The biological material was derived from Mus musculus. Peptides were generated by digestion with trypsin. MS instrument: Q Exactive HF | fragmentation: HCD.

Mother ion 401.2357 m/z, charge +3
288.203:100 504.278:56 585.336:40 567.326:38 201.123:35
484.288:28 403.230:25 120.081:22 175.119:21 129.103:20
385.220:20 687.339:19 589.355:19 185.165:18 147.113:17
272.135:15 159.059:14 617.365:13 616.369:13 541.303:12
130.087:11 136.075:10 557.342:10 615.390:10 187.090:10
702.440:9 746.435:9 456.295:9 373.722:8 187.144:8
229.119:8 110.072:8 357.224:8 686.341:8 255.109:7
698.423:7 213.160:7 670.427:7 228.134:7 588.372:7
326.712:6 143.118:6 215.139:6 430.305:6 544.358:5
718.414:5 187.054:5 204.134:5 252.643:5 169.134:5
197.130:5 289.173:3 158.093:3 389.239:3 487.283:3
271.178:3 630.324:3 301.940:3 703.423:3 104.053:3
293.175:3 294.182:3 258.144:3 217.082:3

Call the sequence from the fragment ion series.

Neutral mass 1200.685 Da (precursor m/z 401.2357, 3+).

Reading the y ions from the C-terminus, with water plus a proton (19.018) as the start:
y1 175.119: +156.101 = R
y2 288.203: +113.084 = L/I
y3 403.230: +115.027 = D
y4 504.278: +101.048 = T
y5 617.365: +113.087 = L/I
y6 718.414: +101.049 = T
From the last y ion to the intact peptide (MH+): 483.28 = a gap of unknown composition

b ladder (N-terminus first), start = proton (1.007):
b2 272.135: +271.128 = possibly D + R
b3 385.220: +113.085 = L/I
b4 484.288: +99.068 = V
b5 585.336: +101.048 = T
b6 698.423: +113.087 = L/I

That gives [271.128 Da]LVTLTDLR; these steps do not settle the rest. L is written for L/I.

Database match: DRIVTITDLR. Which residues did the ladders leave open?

The gap of 271.128 is DR, calculated 271.128.
The whole peptide comes to 1200.683 Da, against 1200.685 measured.

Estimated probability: 99%
Interpreted peaks:
158.093,y(1)-17
175.119,y(1)
185.165,IV-28 internal
187.144,TI-28 internal
197.130,TI-18 internal
201.123,VT internal
213.160,IV internal
215.139,TI internal
217.082,TD internal
229.119,DL internal
252.643,y(4)(2+)
255.109,b(2)-17
271.178,y(2)-17
272.135,b(2)
288.203,y(2)
293.175,b(5)(2+)
357.224,a(3)
385.220,b(3)
403.230,y(3)
456.295,a(4)
484.288,b(4)
504.278,y(4)
557.342,a(5)
567.326,b(5)-18
585.336,b(5)
617.365,y(5)
670.427,a(6)
698.423,b(6)
718.414,y(6)